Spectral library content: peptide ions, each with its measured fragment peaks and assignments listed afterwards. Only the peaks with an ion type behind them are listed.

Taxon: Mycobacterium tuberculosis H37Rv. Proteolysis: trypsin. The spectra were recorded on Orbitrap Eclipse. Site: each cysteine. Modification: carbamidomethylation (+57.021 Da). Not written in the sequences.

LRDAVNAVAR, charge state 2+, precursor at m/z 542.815
(157.109,158) y1-H2O
(158.092,195) y1-NH3
(175.119,999) y1
(229.129,208) y2-NH3
(246.155,144) y2
(253.165,386) b2-NH3
(278.161,162) b5++
(345.223,344) y3
(385.214,219) b3
(477.764,250) y9-NH3++
(530.306,205) y5
(534.304,250) prec-NH3++
(700.419,317) y7
(740.402,307) b7
(815.438,847) y8
(839.472,167) b8
(910.496,227) b9
Probability correct: 99%

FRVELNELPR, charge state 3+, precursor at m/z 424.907
(120.081,254) F immonium
(136.590,45) y2++
(158.092,87) y1-NH3
(175.119,382) y1
(201.124,91) internal VE-CO
(229.117,58) internal VE
(255.145,304) y2-NH3
(272.172,999) y2
(287.151,175) b2-NH3
(304.177,175) b2
(385.256,330) y3
(403.247,85) b3
(496.284,114) y4-H2O
(504.295,203) a4
(514.299,294) y4
(532.289,668) b4
(611.311,97) y5-NH3
(628.342,196) y5
(645.374,161) b5
(759.413,171) b6
(871.439,183) b7-NH3
Probability correct: 99%

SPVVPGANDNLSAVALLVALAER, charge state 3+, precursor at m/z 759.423
(175.119,232) y1
(185.129,72) internal AL
(266.149,90) b3-H2O
(284.161,441) b3
(304.162,166) y2
(355.234,172) a4
(375.201,250) y3
(383.230,741) b4
(455.190,157) internal PGAND
(488.284,432) y4
(559.321,734) y5
(569.236,92) internal PGANDN
(658.391,999) y6
(771.474,744) y7
(884.557,493) y8
(951.459,248) b10
(955.593,649) y9
(1054.659,259) y10
(1108.667,78) y11-NH3
(1125.699,103) y11
(1126.706,107) y11 isotope
(1133.561,140) b12-H2O
(1205.592,152) b13-NH3
(1212.731,183) y12
(1222.611,348) b13
(1771.958,86) b19-NH3
Probability correct: 99%

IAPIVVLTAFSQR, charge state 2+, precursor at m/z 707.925
(120.080,490) F immonium
(157.133,105) a2
(175.118,206) y1
(185.128,69) b2
(282.181,119) b3
(310.212,509) internal PIV
(381.248,58) internal APIV
(390.210,96) y3
(395.266,63) b4
(409.282,227) internal PIVV
(494.337,92) b5
(522.367,105) internal PIVVL
(537.279,228) y4
(593.405,65) b6
(608.316,278) y5
(615.867,143) y11++
(822.450,837) y7
(921.517,999) y8
(1020.586,956) y9
(1133.670,158) y10
(1230.726,221) y11
Probability correct: 99%

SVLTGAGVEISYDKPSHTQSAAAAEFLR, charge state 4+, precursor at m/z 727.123
(159.113,999) a2
(175.119,52) y1
(186.088,45) internal GAG
(187.108,405) b2
(187.144,105) internal LT-CO
(215.139,126) internal LT
(287.137,57) internal QSA
(300.192,105) b3
(401.240,45) b4
(435.273,62) y3
(635.351,71) y5
(651.335,47) y12++
(706.391,88) y6
(741.036,47) y20+++
(741.375,78) y20+++ isotope
(743.379,201) y14++
(777.426,129) y7
(793.066,127) y22+++
(807.426,250) y15++
(816.745,57) y23+++
(835.754,243) y24+++
(848.463,88) y8
(864.935,108) y16++
(865.439,130) y16++ isotope
(869.435,206) y25+++
(907.130,126) y26+++
(935.495,216) y9
(946.470,185) y17++
(980.979,69) y18-H2O++
(981.480,102) y18-NH3++
(989.987,623) y18++
(1038.022,63) y19-NH3++
(1046.528,351) y19++
(1063.552,135) y10
(1102.043,90) y20-H2O++
(1111.049,489) y20++
(1160.582,60) y21++
(1164.603,112) y11
(1189.095,110) y22++
(1253.126,67) y24++
(1485.744,118) y14
Probability correct: 99%